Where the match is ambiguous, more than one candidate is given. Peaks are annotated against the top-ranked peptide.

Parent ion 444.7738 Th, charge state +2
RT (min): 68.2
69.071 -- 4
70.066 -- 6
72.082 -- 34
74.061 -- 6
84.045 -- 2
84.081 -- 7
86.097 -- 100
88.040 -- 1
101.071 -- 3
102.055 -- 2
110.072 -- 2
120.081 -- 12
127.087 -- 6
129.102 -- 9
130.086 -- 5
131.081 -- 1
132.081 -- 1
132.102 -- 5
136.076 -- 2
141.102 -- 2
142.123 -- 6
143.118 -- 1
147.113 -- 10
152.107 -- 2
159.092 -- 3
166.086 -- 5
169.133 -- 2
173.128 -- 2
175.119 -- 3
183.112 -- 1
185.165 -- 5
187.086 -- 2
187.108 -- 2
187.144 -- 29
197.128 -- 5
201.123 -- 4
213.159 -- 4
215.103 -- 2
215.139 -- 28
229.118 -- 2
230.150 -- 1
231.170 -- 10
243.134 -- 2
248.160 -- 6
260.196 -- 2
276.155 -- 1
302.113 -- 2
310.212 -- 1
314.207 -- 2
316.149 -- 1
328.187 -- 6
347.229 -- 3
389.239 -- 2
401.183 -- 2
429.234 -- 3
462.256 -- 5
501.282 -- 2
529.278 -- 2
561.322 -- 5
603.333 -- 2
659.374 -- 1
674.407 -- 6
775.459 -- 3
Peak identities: immonium V at 72.08 | immonium T at 74.06 | immonium K-NH3 at 84.08 | immonium L/I at 86.10 | immonium D at 88.04 | y1-H2O at 129.10 | y1-NH3 at 130.09 | y1 at 147.11 | VT-CO internal at 173.13 | VT-H2O internal at 183.11 | LV-CO internal at 185.17 | VD-CO internal at 187.11 | a2 at 187.14 | b2-H2O at 197.13 | VT internal at 201.12 | LV internal at 213.16 | VD internal at 215.10 | b2 at 215.14 | y2-H2O at 230.15 | y2 at 248.16 | b3-H2O at 310.21 | TLV internal at 314.21 | DVT internal at 316.15 | LVD internal at 328.19 | y3 at 347.23 | TLVD internal at 429.23 | y4 at 462.26 | y5 at 561.32 | y6 at 674.41 | y7 at 775.46
Candidates:
1. ITLVDVTK	confident
Modified residues: none
Elemental formula: C40H73N9O13
Theoretical neutral mass: 887.5328 Da
Explained intensity: 75%
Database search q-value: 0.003
Protein match: Titin isoform X1 (ttn.1, A0AC58GHJ4)
Location: 19645-19652
Taxon: Danio rerio
Neutral mass: 887.533 Da

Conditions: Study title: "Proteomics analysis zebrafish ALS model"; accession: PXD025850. Sampled organism(s): Danio rerio. Proteomics of 6 day old zebrafish larvae comparing a stable C9orf72 knockdown line (C9-miR, synthetic miRNA) with wild-type siblings. The study asks how reduced C9orf72 function alters the larval proteome in an ALS/FTD model. Protein cleavage by trypsin. The measurements were made on Q Exactive.